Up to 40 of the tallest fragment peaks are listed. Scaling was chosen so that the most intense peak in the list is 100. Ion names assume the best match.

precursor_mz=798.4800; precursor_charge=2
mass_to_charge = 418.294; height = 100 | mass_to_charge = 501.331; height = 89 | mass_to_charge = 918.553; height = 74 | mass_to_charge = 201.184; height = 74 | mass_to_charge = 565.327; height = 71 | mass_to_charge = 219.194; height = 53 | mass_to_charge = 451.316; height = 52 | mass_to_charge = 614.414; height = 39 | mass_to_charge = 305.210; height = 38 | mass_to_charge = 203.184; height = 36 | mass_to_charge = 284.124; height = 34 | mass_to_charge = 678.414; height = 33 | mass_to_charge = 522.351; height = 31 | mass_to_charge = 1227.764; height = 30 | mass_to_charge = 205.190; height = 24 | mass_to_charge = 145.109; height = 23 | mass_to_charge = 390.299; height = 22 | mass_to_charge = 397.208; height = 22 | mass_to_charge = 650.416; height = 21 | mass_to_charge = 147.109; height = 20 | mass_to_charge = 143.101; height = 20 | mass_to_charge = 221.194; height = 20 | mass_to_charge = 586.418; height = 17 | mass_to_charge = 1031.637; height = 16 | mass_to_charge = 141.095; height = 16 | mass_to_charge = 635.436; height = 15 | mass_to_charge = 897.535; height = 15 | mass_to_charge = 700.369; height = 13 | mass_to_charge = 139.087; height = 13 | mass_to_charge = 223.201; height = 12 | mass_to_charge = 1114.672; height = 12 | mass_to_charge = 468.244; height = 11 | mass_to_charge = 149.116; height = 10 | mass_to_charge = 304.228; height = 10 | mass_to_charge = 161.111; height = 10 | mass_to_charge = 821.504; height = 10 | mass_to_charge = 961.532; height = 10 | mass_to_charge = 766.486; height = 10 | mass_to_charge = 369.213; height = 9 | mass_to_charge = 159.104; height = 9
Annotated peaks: b1+ (418.294), b2-CH4SO+ (501.331), y6+ (918.553), b2+ (565.327), y1+ (451.316), b3-CH4SO+ (614.414), tag ion (305.210), internal PGE (284.124), b3+ (678.414), y2+ (522.351), a1+ (390.299), internal LPGE (397.208), a3+ (650.416), y7+ (1031.637), y3+ (635.436), b6-CH4SO+ (897.535), y8-CH4SO+ (1114.672), internal PGELA (468.244), y5+ (821.504), b6+ (961.532), p-CH4SO++ (766.486)
Proposed peptide: [+304.2054]-LM[+15.9949]LPGELAK[+304.2054]
Posterior probability: 99%
Chemical formula: C58[13C]14H126N16[15N]2O19S
Theoretical neutral mass: 1594.9578 Da
Error: -7.7 ppm
Matched intensity: 63%
Backbone bonds with an ion: 7 of 8
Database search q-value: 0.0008
Precursor neutral mass: 1594.945 Da
Residues the ladder does not order: G5-E6

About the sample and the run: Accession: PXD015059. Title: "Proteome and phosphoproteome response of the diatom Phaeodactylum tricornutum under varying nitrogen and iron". Source organism: Phaeodactylum tricornutum. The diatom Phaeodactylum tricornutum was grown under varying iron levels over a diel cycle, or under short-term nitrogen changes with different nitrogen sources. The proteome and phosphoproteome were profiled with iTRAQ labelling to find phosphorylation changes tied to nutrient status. Sample details: material: cells. The peptides come from proteins digested with trypsin. MS used: LTQ Orbitrap Velos.